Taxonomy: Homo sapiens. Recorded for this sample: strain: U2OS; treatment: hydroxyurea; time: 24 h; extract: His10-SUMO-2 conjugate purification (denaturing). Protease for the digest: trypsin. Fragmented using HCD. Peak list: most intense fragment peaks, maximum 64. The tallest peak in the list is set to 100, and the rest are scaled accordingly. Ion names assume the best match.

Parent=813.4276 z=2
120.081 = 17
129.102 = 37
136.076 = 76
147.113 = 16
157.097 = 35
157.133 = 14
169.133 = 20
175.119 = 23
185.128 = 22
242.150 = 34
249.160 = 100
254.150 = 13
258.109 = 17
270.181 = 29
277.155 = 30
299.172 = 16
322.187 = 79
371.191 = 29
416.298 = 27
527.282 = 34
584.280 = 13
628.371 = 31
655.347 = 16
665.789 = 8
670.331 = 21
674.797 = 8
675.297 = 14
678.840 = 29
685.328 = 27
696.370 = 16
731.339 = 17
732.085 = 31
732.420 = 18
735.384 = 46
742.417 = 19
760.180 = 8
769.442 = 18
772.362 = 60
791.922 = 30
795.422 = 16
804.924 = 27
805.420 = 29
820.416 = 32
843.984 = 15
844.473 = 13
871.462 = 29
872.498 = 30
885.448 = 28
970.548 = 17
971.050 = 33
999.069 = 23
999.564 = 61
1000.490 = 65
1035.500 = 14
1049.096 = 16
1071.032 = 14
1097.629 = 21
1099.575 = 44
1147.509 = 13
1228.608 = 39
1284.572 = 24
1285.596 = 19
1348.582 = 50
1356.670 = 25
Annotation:
m/z 147.113: y1 +K
m/z 416.298: y3 +LR
m/z 628.371: y5 +PD
m/z 742.417: y6 +N
m/z 871.462: y7 +E
m/z 1099.575: y9 +VE
m/z 1228.608: y10 +E
m/z 1356.670: y11 +Q
m/z 678.840: y11^2
m/z 735.384: y12^2 +I
m/z 157.097: b1 +[Carbamyl]-I
m/z 270.181: b2 +I
m/z 527.282: b4 +QE
m/z 670.331: y11-NH3^2
m/z 129.102: a1
m/z 804.924: parent-NH3^2
m/z 371.191: internal IQE
m/z 805.420: parent-NH3^2 M+1
Leading candidate: [Carbamyl]-IIQEVEENPDLRK (almost certain)
Elemental formula: C69H116N20O25
Theoretical neutral mass: 1624.8420 Da
Error: -0.9 ppm
Bond coverage: 9 of 12
Observed mass: 1624.841 Da
Order not shown by the fragments: V5-E6, P9-D10, L11-R12